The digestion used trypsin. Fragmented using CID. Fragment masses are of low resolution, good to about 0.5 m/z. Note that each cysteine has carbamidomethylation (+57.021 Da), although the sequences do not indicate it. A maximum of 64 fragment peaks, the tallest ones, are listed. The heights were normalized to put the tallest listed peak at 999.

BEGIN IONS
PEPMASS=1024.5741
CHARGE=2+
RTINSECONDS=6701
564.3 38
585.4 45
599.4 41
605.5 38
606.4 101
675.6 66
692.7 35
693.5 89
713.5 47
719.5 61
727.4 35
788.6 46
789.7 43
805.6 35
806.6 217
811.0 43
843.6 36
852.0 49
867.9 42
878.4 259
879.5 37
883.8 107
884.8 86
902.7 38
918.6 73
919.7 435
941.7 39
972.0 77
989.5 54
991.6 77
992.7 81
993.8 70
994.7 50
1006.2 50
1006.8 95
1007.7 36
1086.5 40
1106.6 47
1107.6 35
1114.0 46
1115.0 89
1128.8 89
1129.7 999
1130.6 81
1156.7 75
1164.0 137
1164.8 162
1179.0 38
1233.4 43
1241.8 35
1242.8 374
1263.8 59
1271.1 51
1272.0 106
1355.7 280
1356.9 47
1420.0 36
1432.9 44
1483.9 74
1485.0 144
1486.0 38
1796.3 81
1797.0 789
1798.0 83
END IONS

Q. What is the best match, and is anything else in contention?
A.
1. SLINK[Label:13C(6)15N(2)]EILPFTAQAFDPK[Label:13C(6)15N(2)] [very high]

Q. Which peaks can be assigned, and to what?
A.
- y10, 1129.7
- b16, 1797.0
- b8, 919.7
- y11, 1242.8
- y12, 1355.7
- b7, 806.6
- y13, 1485.0
- b10, 1164.0
- b6, 693.5
- b16 M+1, 1798.0
- y10 M+1, 1130.6
- b6-H2O, 675.6
- y6, 713.5
- y12 M+1, 1356.9
- b7-H2O, 788.6
- y5, 585.4
- y14^2, 811.0
- y13 M+1, 1486.0
- b8-NH3, 902.7

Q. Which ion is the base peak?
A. That's y10 at m/z 1129.7, in other words the last 10 residues (PFTAQAFDPK), charge 1+.

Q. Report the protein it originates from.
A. Alkyl hydroperoxide reductase C (ahpC, P0A0B5), residues 2 to 19.